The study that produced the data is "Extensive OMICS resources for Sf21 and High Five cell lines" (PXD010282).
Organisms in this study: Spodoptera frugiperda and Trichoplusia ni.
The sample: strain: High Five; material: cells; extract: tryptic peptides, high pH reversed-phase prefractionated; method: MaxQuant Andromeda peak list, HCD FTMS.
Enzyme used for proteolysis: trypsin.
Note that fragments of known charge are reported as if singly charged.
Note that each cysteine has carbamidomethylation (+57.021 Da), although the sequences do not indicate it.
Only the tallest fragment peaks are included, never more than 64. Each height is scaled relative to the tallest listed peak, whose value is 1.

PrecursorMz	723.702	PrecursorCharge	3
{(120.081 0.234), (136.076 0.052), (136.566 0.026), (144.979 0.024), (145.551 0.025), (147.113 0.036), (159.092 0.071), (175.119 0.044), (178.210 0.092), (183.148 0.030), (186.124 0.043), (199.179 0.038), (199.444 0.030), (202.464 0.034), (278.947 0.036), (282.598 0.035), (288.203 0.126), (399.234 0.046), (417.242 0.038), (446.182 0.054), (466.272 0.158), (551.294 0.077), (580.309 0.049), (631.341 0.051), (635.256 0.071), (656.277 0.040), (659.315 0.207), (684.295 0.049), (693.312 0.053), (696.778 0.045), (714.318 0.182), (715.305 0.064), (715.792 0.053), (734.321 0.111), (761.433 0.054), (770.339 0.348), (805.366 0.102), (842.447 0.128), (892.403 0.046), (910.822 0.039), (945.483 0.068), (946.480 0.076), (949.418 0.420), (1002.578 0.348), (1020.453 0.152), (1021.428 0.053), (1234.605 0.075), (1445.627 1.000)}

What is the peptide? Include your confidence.
ASVHGVPLLGAFAGSAVCDNAR (very strong, 99%)

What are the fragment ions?
120.081 = immonium F | 175.119 = y1+ | 466.272 = b10++ | 551.294 = b6+ | 635.256 = y5+ | 734.321 = y6+ | 761.433 = b8+ | 805.366 = y7+ | 892.403 = y8+ | 949.418 = y9+ | 1002.578 = b11+ | 1020.453 = y10+

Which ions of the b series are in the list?
b6, b8, b10 and b11.